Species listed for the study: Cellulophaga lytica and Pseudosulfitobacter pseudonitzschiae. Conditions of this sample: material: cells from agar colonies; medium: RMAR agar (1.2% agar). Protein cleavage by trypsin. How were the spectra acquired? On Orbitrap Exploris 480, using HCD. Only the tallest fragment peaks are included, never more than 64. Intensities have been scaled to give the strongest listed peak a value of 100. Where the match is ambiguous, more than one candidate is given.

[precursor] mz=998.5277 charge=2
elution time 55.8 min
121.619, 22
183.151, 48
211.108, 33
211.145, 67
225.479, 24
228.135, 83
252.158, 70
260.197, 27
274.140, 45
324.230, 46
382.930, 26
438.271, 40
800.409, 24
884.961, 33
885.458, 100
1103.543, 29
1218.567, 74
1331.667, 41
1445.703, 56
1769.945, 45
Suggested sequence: VQPLLNIDAFYEAFDIK
Confidence in the match: probable
Runners-up: nothing close
Modified residues: none
Chemical formula: C95H142N20O27
Theoretical neutral mass: 1995.0353 Da
Precursor error: +2.8 ppm
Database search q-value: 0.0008
From protein: Endothelin-converting enzyme 1 (Celly_1578, F0RA58)
Species: Cellulophaga lytica
Precursor neutral mass: 1995.041 Da
Specificity: one end was not made by the enzyme
Residues whose order the peaks leave open: V1-Q2, P3-L4, A9-D15, I16-K17
Annotated peaks: 228.135 (b2), 1218.567 (y10), 211.145 (internal PL), 1445.703 (y12), 183.151 (internal PL-CO), 324.230 (internal PLL), 1331.667 (y11), 438.271 (b4), 884.961 (y15 2+), 211.108 (b2-NH3), 1103.543 (y9), 260.197 (y2)